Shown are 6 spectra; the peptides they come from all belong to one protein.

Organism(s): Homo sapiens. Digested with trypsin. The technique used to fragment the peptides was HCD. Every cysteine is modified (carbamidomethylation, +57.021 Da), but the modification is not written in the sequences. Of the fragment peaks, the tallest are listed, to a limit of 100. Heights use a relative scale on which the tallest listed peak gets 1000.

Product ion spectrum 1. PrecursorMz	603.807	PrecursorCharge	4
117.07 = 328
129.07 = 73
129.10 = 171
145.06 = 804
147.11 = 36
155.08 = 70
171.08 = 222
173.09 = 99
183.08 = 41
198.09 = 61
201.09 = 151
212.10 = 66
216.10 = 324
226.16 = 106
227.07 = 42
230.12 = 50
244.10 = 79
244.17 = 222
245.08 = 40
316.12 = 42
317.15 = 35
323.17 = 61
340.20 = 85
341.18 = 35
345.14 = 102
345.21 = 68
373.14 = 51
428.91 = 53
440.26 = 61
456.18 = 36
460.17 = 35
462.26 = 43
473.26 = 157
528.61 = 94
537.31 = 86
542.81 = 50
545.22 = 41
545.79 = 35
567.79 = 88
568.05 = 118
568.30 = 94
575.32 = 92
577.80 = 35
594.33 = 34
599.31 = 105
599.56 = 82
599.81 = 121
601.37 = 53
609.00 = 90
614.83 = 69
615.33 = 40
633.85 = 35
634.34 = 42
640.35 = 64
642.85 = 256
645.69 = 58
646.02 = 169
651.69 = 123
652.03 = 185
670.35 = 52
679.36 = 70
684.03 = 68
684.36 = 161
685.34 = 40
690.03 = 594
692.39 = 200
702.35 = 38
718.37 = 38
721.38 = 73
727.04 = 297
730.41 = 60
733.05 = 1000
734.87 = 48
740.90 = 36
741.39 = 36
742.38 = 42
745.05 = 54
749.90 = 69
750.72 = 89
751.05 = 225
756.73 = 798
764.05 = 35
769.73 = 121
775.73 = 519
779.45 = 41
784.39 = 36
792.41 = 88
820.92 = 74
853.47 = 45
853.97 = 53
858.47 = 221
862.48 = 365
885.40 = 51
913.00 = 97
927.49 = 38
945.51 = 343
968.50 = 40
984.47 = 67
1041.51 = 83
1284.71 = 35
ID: SGAEDQTPKDVPNKSGAEKQTPK
Certainty: confident, 99%
Peak annotations: 117.07 is a2, 129.07 is int GA, 129.10 is y1-H2O, 145.06 is b2, 147.11 is y1, 173.09 is int AE-CO, 183.08 is int AE-H2O, 198.09 is b3-H2O, 201.09 is int AE, 212.10 is int PN, 216.10 is b3, 226.16 is y2-H2O, 227.07 is int ED-H2O, 230.12 is int QT, 244.10 is int DQ, 244.17 is y2, 245.08 is int ED, 316.12 is int AED, 317.15 is a4, 340.20 is int PNK, 341.18 is int PKD, 345.14 is b4, 345.21 is y3, 373.14 is int EDQ, 428.91 is y12^3, 440.26 is int PKDV, 460.17 is b5, 473.26 is y9^2, 537.31 is y10^2, 567.79 is y21^4, 568.05 is y21^4+i, 568.30 is y21^4+2i, 575.32 is y16^3, 594.33 is y11^2, 599.31 is precursor-H2O^4, 599.56 is precursor-NH3^4, 599.81 is precursor-NH3^4+i, 601.37 is y5, 609.00 is y17^3, 633.85 is y12-H2O^2, 634.34 is y12-NH3^2, 642.85 is y12^2, 651.69 is y18^3, 652.03 is y18^3+i, 690.03 is y19^3, 692.39 is y13^2, 730.41 is y6, 733.05 is y20^3, 740.90 is y14-H2O^2, 741.39 is y14-NH3^2, 749.90 is y14^2, 756.73 is y21^3, 775.73 is y22^3, 853.47 is y16-H2O^2, 853.97 is y16-NH3^2, 858.47 is y8, 862.48 is y16^2, 913.00 is y17^2, 945.51 is y9, 1284.71 is y12

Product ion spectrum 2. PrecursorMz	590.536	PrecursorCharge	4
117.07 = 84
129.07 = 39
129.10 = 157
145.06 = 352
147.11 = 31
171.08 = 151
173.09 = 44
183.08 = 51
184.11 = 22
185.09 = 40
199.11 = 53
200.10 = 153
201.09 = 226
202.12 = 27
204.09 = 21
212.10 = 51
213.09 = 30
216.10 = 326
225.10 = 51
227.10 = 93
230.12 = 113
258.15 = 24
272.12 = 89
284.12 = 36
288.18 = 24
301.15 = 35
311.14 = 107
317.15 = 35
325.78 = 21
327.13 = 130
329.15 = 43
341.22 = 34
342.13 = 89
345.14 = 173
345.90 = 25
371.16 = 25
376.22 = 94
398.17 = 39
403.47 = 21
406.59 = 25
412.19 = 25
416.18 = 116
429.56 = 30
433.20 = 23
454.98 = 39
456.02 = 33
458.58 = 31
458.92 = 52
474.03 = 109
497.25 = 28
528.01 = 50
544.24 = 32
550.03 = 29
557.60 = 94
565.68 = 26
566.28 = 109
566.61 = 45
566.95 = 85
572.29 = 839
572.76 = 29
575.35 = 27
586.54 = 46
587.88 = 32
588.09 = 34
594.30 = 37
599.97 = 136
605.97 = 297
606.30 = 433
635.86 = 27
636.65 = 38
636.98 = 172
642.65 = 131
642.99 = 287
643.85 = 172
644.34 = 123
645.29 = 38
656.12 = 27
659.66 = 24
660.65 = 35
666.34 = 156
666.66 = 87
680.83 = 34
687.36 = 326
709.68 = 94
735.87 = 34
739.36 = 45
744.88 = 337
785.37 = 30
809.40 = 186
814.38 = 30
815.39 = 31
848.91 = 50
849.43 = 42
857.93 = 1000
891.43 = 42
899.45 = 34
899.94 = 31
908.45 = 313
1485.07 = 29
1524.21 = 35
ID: SGAEAQTPEDSPNRSGAEAKTQK
Certainty: confident, 99%
Peak annotations: 117.07 is a2, 129.07 is int GA, 129.10 is y1-H2O, 145.06 is b2, 147.11 is y1, 173.09 is int AE-CO, 183.08 is int AE-H2O, 184.11 is int PN-CO, 185.09 is int SP, 199.11 is int TP, 200.10 is int AQ, 201.09 is int AE, 202.12 is int QT-CO, 212.10 is int PN, 216.10 is b3, 227.10 is int PE, 230.12 is int QT, 258.15 is y2-NH3, 272.12 is int AEA, 288.18 is y5^2, 301.15 is int AQT, 311.14 is int EAQ-H2O, 317.15 is a4, 327.13 is b4-H2O, 329.15 is int EAQ, 342.13 is int PED, 345.14 is b4, 376.22 is y3, 398.17 is b5-H2O, 416.18 is b5, 429.56 is y12^3, 458.58 is y13^3, 544.24 is b6, 572.29 is y16^3, 575.35 is y5, 605.97 is y17^3, 606.30 is y17^3+i, 643.85 is y12^2, 645.29 is b7, 687.36 is y13^2, 735.87 is y14-H2O^2, 744.88 is y14^2, 809.40 is y15^2, 848.91 is y16-H2O^2, 849.43 is y16-NH3^2, 857.93 is y16^2, 899.45 is y17-H2O^2, 899.94 is y17-NH3^2, 908.45 is y17^2

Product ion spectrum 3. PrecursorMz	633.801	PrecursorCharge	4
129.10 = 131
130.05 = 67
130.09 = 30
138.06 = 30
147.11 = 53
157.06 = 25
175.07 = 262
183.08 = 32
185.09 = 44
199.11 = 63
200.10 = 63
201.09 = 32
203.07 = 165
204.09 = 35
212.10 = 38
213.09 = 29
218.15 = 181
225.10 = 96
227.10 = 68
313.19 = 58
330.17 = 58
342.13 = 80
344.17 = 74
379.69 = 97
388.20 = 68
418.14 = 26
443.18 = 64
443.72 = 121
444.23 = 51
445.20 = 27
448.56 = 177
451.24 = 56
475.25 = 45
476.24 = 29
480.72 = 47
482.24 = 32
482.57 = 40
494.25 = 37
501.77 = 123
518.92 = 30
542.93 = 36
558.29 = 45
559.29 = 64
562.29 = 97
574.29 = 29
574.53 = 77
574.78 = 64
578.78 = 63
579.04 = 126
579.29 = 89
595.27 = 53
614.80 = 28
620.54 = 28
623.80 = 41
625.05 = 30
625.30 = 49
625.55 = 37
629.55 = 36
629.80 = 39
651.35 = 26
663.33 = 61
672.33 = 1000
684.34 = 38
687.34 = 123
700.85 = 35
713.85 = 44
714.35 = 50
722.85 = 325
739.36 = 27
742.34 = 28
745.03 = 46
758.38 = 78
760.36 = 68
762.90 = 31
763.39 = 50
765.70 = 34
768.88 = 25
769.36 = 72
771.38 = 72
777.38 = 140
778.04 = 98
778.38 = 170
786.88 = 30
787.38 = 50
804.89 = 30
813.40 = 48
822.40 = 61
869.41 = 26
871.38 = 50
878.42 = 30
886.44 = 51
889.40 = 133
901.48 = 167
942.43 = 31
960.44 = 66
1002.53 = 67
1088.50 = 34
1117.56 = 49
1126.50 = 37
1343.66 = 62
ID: DSPSKSSAEAQTPEDTPNKSGAEAK
Certainty: confident, 99%
Peak annotations: 129.10 is y1-H2O, 130.09 is y1-NH3, 147.11 is y1, 175.07 is a2, 183.08 is int AE-H2O, 185.09 is int SP, 199.11 is int TP, 200.10 is int AQ, 201.09 is int AE, 203.07 is b2, 212.10 is int PN, 218.15 is y2, 227.10 is int PE, 313.19 is int PSK, 342.13 is int PED, 443.18 is int TPED, 445.20 is b9^2, 448.56 is y13^3, 451.24 is y9^2, 475.25 is y5, 480.72 is b10^2, 482.24 is y14^3, 482.57 is y14^3+i, 501.77 is y10^2, 558.29 is int PSKSSA, 559.29 is y11^2, 562.29 is y6, 595.27 is b12^2, 614.80 is y12-H2O^2, 623.80 is y12^2, 629.55 is precursor-NH3^4, 629.80 is precursor-NH3^4+i, 663.33 is y13-H2O^2, 672.33 is y13^2, 713.85 is y14-H2O^2, 714.35 is y14-H2O^2+i, 722.85 is y14^2, 742.34 is b8-H2O, 745.03 is y22^3, 760.36 is b8, 777.38 is y23^3, 778.38 is y15-NH3^2, 786.88 is y15^2, 787.38 is y15^2+i, 813.40 is y16-H2O^2, 822.40 is y16^2, 871.38 is b9-H2O, 878.42 is y17-NH3^2, 889.40 is b9, 901.48 is y9, 942.43 is b10-H2O, 960.44 is b10, 1002.53 is y10, 1088.50 is b11, 1117.56 is y11, 1343.66 is y13

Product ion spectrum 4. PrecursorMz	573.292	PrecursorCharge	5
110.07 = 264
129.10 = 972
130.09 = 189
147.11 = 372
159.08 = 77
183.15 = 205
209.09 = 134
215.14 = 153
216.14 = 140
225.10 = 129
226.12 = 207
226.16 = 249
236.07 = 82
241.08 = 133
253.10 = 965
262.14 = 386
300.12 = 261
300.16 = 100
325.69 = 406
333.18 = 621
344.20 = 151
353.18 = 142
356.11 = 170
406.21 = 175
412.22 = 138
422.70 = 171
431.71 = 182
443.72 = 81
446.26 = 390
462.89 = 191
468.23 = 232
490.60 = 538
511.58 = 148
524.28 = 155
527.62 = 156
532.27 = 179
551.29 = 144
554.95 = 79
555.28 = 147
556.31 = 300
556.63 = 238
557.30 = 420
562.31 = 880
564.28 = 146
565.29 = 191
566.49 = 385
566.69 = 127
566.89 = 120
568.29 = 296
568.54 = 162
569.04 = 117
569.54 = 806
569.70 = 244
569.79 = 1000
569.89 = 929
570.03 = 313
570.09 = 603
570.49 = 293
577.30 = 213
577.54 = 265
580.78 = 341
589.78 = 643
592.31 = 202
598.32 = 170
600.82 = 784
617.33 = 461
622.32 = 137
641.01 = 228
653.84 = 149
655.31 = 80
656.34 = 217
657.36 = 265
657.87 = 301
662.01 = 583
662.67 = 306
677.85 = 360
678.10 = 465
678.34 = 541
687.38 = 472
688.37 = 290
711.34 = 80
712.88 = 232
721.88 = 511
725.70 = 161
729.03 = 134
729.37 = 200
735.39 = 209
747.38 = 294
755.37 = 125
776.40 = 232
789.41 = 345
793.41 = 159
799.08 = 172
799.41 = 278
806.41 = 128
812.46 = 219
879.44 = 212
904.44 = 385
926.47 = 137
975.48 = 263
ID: DHSKPISNPSDNKELPKADTNQLADK
Certainty: confident, 99%
Peak annotations: 110.07 is Imm-H, 129.10 is y1-H2O, 130.09 is y1-NH3, 147.11 is y1, 216.14 is int SK, 225.10 is a2, 226.16 is int KP, 253.10 is b2, 262.14 is y2, 300.12 is int PSD, 300.16 is int LAD, 333.18 is y3, 412.22 is int PISN, 431.71 is b8-NH3^2, 443.72 is y8-H2O^2, 446.26 is y4, 468.23 is b4, 532.27 is b10^2, 554.95 is b15^3, 555.28 is b15^3+i, 556.31 is y5-H2O, 557.30 is y5-NH3, 562.31 is y15^3, 569.70 is precursor-H2O^5, 569.89 is precursor-NH3^5, 570.09 is precursor-NH3^5+i, 580.78 is b11-H2O^2, 589.78 is b11^2, 592.31 is y11-NH3^2, 600.82 is y11^2, 657.36 is y12^2, 657.87 is y12^2+i, 662.01 is y18^3, 688.37 is y6, 712.88 is y13-H2O^2, 721.88 is y13^2, 725.70 is b20^3, 729.03 is y20^3, 729.37 is y20^3+i, 747.38 is b7-H2O, 789.41 is y7, 799.08 is y22^3, 799.41 is y22^3+i, 806.41 is b22^3, 879.44 is b8, 904.44 is y8, 975.48 is y9

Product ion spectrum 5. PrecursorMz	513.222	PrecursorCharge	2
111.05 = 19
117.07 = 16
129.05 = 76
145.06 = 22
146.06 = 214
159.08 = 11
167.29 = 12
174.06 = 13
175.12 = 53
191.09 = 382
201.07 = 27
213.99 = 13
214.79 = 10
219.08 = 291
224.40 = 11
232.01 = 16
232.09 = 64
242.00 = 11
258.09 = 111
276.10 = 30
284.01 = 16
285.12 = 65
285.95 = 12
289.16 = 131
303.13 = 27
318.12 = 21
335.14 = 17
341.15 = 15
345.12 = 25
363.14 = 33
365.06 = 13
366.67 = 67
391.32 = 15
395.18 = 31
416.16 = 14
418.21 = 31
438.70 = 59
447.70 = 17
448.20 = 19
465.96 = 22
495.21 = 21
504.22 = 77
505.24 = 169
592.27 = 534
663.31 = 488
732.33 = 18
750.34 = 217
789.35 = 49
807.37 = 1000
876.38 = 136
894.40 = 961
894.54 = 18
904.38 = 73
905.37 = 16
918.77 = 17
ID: MSGSASSENR
Certainty: confident, 99%
Peak annotations: 117.07 is int SG-CO, 145.06 is int SG, 159.08 is int SA, 175.12 is y1, 191.09 is a2, 201.07 is b2-H2O, 219.08 is b2, 232.09 is int SGS, 258.09 is b3-H2O, 276.10 is b3, 289.16 is y2, 303.13 is int SGSA, 335.14 is a4, 345.12 is b4-H2O, 363.14 is b4, 366.67 is y7-H2O^2, 395.18 is y8-H2O^2, 416.16 is b5-H2O, 418.21 is y3, 438.70 is y9-H2O^2, 447.70 is y9^2, 504.22 is precursor-H2O^2, 505.24 is y4, 592.27 is y5, 663.31 is y6, 732.33 is y7-H2O, 750.34 is y7, 789.35 is y8-H2O, 807.37 is y8, 876.38 is y9-H2O, 894.40 is y9

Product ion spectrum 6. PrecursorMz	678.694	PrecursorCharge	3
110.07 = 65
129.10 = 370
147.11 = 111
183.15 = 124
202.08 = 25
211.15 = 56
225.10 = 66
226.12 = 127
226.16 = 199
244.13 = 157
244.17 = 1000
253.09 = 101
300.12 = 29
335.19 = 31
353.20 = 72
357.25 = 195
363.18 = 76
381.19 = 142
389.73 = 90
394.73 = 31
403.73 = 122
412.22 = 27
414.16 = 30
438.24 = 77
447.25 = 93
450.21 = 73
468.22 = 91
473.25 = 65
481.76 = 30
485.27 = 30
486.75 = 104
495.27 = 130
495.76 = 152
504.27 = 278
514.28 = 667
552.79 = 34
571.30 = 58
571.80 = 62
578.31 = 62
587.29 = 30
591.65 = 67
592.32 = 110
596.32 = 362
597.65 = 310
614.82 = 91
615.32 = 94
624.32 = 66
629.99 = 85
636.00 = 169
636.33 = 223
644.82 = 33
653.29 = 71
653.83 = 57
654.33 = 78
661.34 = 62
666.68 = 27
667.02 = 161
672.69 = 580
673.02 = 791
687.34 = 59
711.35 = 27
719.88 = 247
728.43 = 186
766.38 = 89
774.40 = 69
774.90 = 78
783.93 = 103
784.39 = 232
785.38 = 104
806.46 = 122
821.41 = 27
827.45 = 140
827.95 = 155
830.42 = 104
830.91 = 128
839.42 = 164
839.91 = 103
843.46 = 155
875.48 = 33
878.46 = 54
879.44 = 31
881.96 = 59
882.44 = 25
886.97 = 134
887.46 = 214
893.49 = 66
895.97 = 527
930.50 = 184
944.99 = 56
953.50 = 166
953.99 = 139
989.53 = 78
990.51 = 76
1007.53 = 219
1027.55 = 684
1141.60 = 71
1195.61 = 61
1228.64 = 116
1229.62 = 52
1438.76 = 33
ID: KDHSKPISNPSDNKELPK
Certainty: confident, 99%
Peak annotations: 110.07 is Imm-H, 129.10 is y1-H2O, 147.11 is y1, 183.15 is int PI-CO, 202.08 is int SN, 211.15 is int PI, 225.10 is int HS, 226.12 is b2-H2O, 226.16 is y2-H2O, 244.13 is b2, 244.17 is y2, 253.09 is int DH, 300.12 is int PSD, 353.20 is a3, 357.25 is y3, 363.18 is b3-H2O, 381.19 is b3, 394.73 is b7-H2O^2, 403.73 is b7^2, 412.22 is int PISN, 414.16 is int NPSD, 438.24 is b8-H2O^2, 447.25 is b8^2, 450.21 is b4-H2O, 468.22 is b4, 485.27 is int NKEL, 495.27 is b9-H2O^2, 495.76 is b9-NH3^2, 504.27 is b9^2, 514.28 is y9^2, 552.79 is b10^2, 571.30 is y10^2, 571.80 is y10^2+i, 578.31 is b5-H2O, 596.32 is b5, 597.65 is y16^3, 614.82 is y11^2, 615.32 is y11^2+i, 636.00 is y17^3, 636.33 is y17^3+i, 644.82 is b12-H2O^2, 653.83 is b12^2, 654.33 is b12^2+i, 672.69 is precursor-H2O^3, 673.02 is precursor-NH3^3, 719.88 is y13^2, 728.43 is y6, 766.38 is b14-NH3^2, 774.90 is b14^2, 783.93 is y14^2, 806.46 is b7, 827.45 is y15^2, 827.95 is y15^2+i, 830.42 is b15-H2O^2, 830.91 is b15-NH3^2, 839.42 is b15^2, 843.46 is y7, 875.48 is b8-H2O, 886.97 is y16-H2O^2, 887.46 is b16-NH3^2, 893.49 is b8, 895.97 is b16^2, 930.50 is y8, 944.99 is y17-NH3^2, 953.50 is y17^2, 989.53 is b9-H2O, 990.51 is b9-NH3, 1007.53 is b9, 1027.55 is y9, 1141.60 is y10, 1228.64 is y11, 1438.76 is y13

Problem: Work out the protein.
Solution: Trans-Golgi network integral membrane protein 2 (TGOLN2, O43493).

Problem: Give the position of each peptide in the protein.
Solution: DSPSKSSAEAQTPEDTPNKSGAEAK (65-89), SGAEAQTPEDSPNRSGAEAKTQK (140-162), SGAEDQTPKDVPNKSGAEKQTPK (196-218), KDHSKPISNPSDNKELPK (260-277), DHSKPISNPSDNKELPKADTNQLADK (261-286), MSGSASSENR (346-355).

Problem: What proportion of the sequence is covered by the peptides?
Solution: 108 of 437 residues; coverage 25%.